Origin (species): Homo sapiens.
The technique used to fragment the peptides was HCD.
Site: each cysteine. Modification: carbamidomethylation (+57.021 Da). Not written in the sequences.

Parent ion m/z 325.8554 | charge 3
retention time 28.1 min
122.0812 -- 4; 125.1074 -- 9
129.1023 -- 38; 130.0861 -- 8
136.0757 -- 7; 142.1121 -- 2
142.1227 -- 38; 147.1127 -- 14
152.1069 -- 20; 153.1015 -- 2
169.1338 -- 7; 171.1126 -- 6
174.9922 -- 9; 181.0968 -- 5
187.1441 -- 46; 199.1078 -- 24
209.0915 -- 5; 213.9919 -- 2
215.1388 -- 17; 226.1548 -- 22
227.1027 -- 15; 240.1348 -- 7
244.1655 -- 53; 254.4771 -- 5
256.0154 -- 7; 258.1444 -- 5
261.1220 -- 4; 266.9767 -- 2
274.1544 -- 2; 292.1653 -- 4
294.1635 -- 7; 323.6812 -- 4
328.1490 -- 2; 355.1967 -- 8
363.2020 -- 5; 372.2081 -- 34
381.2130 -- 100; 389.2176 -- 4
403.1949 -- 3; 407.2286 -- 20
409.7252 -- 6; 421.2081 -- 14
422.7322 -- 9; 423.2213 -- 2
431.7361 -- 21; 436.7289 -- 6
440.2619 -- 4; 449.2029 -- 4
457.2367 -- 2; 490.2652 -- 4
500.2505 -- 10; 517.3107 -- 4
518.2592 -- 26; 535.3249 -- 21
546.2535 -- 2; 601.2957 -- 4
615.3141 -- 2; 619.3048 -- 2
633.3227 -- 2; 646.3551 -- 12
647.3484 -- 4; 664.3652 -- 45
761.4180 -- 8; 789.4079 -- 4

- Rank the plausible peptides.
  LTPEKYPK, 99%

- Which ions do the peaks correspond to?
  147.1127: y1 +K; 244.1655: y2 +P; 407.2286: y3 +Y; 535.3249: y4 +K; 664.3652: y5 +E; 761.4180: y6 +P; 381.2130: y6(2+); 254.4771: y6(3+); 431.7361: y7(2+) +T; 215.1388: b2 +LT; 129.1023: y1-18; 130.0861: y1-17; 226.1548: y2-18; 389.2176: y3-18; 517.3107: y4-18; 646.3551: y5-18; 323.6812: y5-18(2+); 372.2081: y6-18(2+); 422.7322: y7-18(2+); 423.2213: b4-18; 187.1441: a2; 171.1126: TP-28 internal; 181.0968: TP-18 internal; 199.1078: TP internal; 209.0915: PE-18 internal; 227.1027: PE internal; 240.1348: EK-18 internal; 258.1444: EK internal; 261.1220: YP internal; 292.1653: KY internal; 328.1490: TPE internal; 355.1967: PEK internal; 403.1949: EKY-18 internal; 421.2081: EKY internal; 518.2592: PEKY internal; 615.3141: PEKYP internal; 136.0757: Imm-Y